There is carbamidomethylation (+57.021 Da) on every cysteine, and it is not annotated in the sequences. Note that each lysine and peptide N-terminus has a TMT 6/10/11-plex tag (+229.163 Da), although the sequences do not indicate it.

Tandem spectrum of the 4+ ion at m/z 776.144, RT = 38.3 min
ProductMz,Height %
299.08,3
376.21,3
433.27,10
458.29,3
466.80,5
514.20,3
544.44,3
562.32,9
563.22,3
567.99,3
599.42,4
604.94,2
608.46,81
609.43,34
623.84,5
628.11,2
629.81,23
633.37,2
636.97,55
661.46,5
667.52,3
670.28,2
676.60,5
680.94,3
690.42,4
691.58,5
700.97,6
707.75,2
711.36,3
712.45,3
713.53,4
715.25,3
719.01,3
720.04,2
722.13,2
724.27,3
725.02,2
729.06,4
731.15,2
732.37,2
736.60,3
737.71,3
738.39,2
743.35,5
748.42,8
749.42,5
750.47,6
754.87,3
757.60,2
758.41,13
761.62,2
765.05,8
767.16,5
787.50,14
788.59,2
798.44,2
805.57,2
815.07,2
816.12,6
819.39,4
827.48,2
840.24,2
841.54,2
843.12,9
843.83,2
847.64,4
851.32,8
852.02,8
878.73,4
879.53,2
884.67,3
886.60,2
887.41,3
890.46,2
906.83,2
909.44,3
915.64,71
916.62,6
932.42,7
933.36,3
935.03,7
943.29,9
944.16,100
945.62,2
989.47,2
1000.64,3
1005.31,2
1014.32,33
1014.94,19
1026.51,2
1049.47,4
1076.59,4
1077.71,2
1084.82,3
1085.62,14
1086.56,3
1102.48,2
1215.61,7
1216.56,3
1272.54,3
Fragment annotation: y1 +K at 376.21 | y2 +G at 433.27 | y3 +E at 562.32 | y5 +GE at 748.42 | y7 +PS at 932.42 | y8 +G at 989.47 | y9 +P(ox) at 1102.48 | y10 +P(ox) at 1215.61 | y10²⁺ at 608.46 | y11 +G at 1272.54 | y11²⁺ at 636.97 | y14²⁺ +GAQ at 765.05 | y18²⁺ at 943.29 | b12²⁺ at 787.50 | b15²⁺ +GAQ at 915.64 | b16²⁺ +G at 944.16 | b19²⁺ +P(ox)P(ox)G at 1085.62 | y3 isotope at 563.22 | y5 isotope at 749.42 | y7 isotope at 933.36 | y10 isotope at 1216.56
Assignment: GESGNKGEP(ox)GSVGAQGP(ox)P(ox)GPSGEEGK
Assignment confidence: possible

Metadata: Species of origin: Mus musculus. Peptides were produced with trypsin as the protease. MS/MS on Orbitrap Fusion Lumos, fragmentation by CID. Fragment masses are of low resolution, good to about 0.5 m/z.